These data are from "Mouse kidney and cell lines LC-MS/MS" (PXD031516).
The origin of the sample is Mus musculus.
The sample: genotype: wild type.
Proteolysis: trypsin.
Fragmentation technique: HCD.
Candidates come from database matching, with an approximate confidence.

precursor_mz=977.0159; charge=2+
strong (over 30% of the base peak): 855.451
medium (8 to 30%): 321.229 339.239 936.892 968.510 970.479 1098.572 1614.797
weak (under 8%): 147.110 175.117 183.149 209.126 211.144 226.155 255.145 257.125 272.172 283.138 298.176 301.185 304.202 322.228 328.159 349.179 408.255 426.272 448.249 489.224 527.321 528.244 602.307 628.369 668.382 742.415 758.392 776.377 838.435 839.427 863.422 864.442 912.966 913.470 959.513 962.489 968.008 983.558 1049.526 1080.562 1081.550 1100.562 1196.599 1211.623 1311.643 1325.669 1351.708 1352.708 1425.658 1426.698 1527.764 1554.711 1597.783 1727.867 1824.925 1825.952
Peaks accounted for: y1 = 175.117, int PI-CO = 183.149, b2-NH3 = 209.126, int PI = 211.144, b2 = 226.155, y2-NH3 = 255.145, y2 = 272.172, int PIS = 298.176, b3-H2O = 321.229, b3 = 339.239, b4-H2O = 408.255, b4 = 426.272, y4 = 489.224, b5 = 527.321, y5 = 602.307, b6 = 628.369, b7 = 742.415, y7 = 758.392, y8-NH3 = 838.435, y8 = 855.451, y16(2+) = 864.442, y17(2+) = 912.966, y17(2+)+i = 913.470, precursor-H2O(2+) = 968.008, precursor-NH3(2+) = 968.510, y9 = 970.479, b9 = 983.558, b10-H2O = 1080.562, b10-NH3 = 1081.550, b10 = 1098.572, y11 = 1211.623, y12 = 1325.669, b13 = 1351.708, b13+i = 1352.708, y13 = 1426.698, y14 = 1527.764, y15-NH3 = 1597.783, y15 = 1614.797, y16 = 1727.867, y17 = 1824.925
Sequence: KPISTTNLQDPGVLGC(cam)PR (almost certain)
Elemental formula: C83H141N25O27S
Theoretical neutral mass: 1952.0149 Da
Intensity explained: 81%
Bond coverage: 14 of 17
Precursor neutral mass: 1952.017 Da
Order taken from the database: L8-Q9, G12-V13, G15-C16
Probably mixed in: AANAAENDFSVSQAEVSSR, 2+, precursor 976.95. Ions: b3 = 257.125, y4 = 448.249, b6 = 528.244, y8 = 863.422, y9 = 962.489, y10 = 1049.526, y11 = 1196.599, y13 = 1425.658, y14 = 1554.711